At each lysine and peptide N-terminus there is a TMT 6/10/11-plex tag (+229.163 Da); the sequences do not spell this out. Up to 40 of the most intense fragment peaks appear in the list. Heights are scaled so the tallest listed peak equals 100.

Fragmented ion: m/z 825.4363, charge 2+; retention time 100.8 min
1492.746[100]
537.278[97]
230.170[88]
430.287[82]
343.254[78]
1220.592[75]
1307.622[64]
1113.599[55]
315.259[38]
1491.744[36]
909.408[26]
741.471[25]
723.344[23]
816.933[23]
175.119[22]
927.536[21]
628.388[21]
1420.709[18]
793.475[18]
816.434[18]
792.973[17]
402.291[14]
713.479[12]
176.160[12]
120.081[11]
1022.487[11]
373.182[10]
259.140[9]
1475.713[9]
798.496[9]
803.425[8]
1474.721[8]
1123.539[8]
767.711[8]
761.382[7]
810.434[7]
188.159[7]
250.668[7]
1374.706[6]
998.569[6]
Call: LSPTIGEADFNTR
Assignment confidence: 99%
Modified residues: only the fixed ones; Error: -2.6 ppm; Cleavages seen: 11 of 12; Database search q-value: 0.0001; Source protein: Translation initiation factor IF-3 (infC, A0A0E3D3X0); Organism: Lacticaseibacillus rhamnosus; Observed mass: 1648.858 Da; Order taken from the database: F10-N11
Fragment annotation: 120.081 (F immonium), 175.119 (y1), 230.170 (whole tag), 259.140 (y2-NH3), 315.259 (a1), 343.254 (b1), 373.182 (y3-NH3), 402.291 (a2), 430.287 (b2), 537.278 (y4), 628.388 (b4), 713.479 (a5), 723.344 (y6), 741.471 (b5), 798.496 (b6), 816.434 (prec-H2O(2+)), 816.933 (prec-NH3(2+)), 909.408 (y8), 927.536 (b7), 998.569 (b8), 1022.487 (y9), 1113.599 (b9), 1123.539 (y10), 1220.592 (y11), 1307.622 (y12), 1374.706 (b11)

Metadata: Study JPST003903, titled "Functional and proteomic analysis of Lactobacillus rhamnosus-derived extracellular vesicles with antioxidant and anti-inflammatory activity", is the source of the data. Taxonomy: Lacticaseibacillus rhamnosus. The sample: strain: BS-Pro-8 (KCTC 15876BP); material: bacterial vesicles (extracellular vesicles and cell-derived vesicles, pooled); method: TMT 6-plex, nano-LC C18, Orbitrap Exploris 480; tmt channels: extracellular vesicles and cell-derived vesicles. The peptides come from proteins digested with trypsin. Peptides were fragmented with HCD.